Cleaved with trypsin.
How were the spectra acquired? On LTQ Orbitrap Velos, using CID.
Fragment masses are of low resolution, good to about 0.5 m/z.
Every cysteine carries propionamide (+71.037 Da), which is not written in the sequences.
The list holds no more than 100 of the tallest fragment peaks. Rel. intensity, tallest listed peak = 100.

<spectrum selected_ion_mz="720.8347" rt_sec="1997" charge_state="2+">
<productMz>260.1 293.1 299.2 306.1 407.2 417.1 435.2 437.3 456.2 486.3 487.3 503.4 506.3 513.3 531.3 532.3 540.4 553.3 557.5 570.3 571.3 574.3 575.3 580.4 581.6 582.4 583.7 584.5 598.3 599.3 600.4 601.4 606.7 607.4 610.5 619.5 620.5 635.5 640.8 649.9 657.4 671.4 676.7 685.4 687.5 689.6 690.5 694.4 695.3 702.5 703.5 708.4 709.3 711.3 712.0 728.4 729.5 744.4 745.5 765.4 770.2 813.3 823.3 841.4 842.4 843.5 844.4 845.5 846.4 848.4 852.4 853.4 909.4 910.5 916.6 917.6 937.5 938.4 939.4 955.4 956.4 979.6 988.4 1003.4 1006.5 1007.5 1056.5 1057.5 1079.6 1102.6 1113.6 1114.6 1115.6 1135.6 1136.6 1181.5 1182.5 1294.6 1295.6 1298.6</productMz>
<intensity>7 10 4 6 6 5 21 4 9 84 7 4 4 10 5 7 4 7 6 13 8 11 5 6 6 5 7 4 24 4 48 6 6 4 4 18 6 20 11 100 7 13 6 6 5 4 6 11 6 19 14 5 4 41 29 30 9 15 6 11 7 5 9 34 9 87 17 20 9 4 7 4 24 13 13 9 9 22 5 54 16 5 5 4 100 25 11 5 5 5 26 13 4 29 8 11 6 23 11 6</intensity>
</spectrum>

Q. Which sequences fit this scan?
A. AAYEYDGANPELK
Certainty: 99%
Also possible: none

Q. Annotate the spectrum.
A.
260.1  y2 +LK
486.3  y4 +PE
600.4  y5 +N
671.4  y6 +A
728.4  y7 +G
843.5  y8 +D
1006.5  y9 +Y
1135.6  y10 +E
1298.6  y11 +Y
649.9  y11^2
306.1  b3 +AAY
435.2  b4 +E
598.3  b5 +Y
841.4  b8 +DGA
955.4  b9 +N
1181.5  b11 +PE
1294.6  b12 +L
988.4  y9-H2O
417.1  b4-H2O
823.3  b8-H2O
937.5  b9-H2O
938.4  b9-NH3
407.2  a4
570.3  a5
712.0  precursor-H2O^2
487.3  y4 M+1
599.3  b5 M+1
601.4  y5 M+1
729.5  y7 M+1
842.4  b8 M+1
844.4  y8 M+1
939.4  b9-NH3 M+1
956.4  b9 M+1
1007.5  y9 M+1
1136.6  y10 M+1
1182.5  b11 M+1
1295.6  b12 M+1

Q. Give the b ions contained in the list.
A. b3, b4, b5, b8, b9, b11 and b12.